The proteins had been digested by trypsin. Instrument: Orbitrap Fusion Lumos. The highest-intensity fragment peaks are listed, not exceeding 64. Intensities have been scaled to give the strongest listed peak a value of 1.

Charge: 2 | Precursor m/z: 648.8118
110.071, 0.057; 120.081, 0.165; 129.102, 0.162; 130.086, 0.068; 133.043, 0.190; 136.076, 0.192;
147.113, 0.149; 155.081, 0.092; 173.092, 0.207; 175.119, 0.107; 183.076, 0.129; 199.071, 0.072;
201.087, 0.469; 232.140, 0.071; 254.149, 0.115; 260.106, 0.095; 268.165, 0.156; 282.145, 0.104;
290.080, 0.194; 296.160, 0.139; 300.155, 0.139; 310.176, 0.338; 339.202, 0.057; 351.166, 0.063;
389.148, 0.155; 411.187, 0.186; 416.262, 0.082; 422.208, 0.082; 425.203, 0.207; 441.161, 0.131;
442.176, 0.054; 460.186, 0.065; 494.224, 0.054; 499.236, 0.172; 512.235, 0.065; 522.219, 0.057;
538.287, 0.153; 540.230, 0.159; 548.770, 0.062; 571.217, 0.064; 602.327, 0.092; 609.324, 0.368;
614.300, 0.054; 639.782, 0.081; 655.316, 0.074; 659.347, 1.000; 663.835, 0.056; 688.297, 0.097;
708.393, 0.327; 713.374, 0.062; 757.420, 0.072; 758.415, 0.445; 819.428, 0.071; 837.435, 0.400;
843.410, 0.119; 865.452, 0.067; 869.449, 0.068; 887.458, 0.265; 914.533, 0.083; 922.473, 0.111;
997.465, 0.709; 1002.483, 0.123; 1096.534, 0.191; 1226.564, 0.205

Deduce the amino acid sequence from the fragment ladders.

The neutral mass of the precursor (m/z 648.8118, 2+) is 1295.609 Da.

y-ion series, C-terminus onward, starting at 19.018 (water plus a proton):
y1 147.113: +128.095 = K
y2 310.176: +163.063 = Y
y3 425.203: +115.027 = D
y4 538.287: +113.084 = L/I
y5 609.324: +71.037 = A
y6 708.393: +99.069 = V
y7 837.435: +129.042 = E
y8 997.465: +160.030 = C(+57.02)
y9 1096.534: +99.069 = V
MH+ exceeds the last y ion by 200.08, corresponding to perhaps A + E (order unknown)

Here is the b series, read from the N-terminus and starting from a proton (1.007):
b2 201.087: +200.080 = perhaps A + E (order unknown)
b3 300.155: +99.068 = V
b4 460.186: +160.031 = C(+57.02)
b6 688.297: +228.111 = perhaps D + L/I, or E + V, or M + P (order unknown)

From these steps alone: {200.080}VC[+57.0215]EVALDYK. Any L could be I.

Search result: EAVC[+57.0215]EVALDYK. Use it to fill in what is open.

200.080 Da is EA, whose residues add up to 200.080.
Its calculated mass is 1295.607 Da, and the precursor gives 1295.609.

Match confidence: 99%
Assignments: y1 at 147.113, y2 at 310.176, y3 at 425.203, y4 at 538.287, y5 at 609.324, y6 at 708.393, y7 at 837.435, y8 at 997.465, y8++ at 499.236, y9 at 1096.534, y9++ at 548.770, b2 at 201.087, b3 at 300.155, b4 at 460.186, b6 at 688.297, y1-H2O at 129.102, y1-NH3 at 130.086, y5-H2O++ at 296.160, y7-H2O at 819.428, b2-H2O at 183.076, b3-H2O at 282.145, b4-H2O at 442.176, b5-H2O at 571.217, a2 at 173.092, int VC[+57.0215] at 260.106, int C[+57.0215]E at 290.080, int VC[+57.0215]E at 389.148, imm. C(cam) at 133.043, imm. Y at 136.076